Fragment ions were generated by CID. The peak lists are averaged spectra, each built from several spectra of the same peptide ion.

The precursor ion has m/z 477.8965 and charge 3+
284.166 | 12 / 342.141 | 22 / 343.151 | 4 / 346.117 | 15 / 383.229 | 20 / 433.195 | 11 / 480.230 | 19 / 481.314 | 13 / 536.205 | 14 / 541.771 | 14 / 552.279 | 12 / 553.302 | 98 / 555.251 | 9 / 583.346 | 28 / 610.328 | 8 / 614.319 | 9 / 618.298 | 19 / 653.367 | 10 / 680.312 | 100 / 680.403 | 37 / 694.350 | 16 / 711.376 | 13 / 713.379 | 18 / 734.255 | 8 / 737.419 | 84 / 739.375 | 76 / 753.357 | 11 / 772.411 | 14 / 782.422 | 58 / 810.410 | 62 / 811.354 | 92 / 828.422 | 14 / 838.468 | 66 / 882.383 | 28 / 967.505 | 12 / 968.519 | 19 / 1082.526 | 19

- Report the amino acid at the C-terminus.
  Lysine, symbol K.

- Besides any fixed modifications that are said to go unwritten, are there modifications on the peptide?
  None to report.

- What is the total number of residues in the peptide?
  Its length is 13 residues.

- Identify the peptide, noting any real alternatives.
  1) GEYDETGPSIVHK, very high

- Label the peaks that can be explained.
  284.166: y2
343.151: internal TGPS
346.117: internal DET
383.229: y3
541.771: y10(2+)
583.346: y5
680.403: y6
734.255: b7-18
737.419: y7
838.468: y8
967.505: y9
1082.526: y10

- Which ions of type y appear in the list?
  y2, y3, y5, y6, y7, y8, y9 and y10.

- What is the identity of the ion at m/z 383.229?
  m/z 383.229 is y3: the last 3 residues (VHK), charge 1+.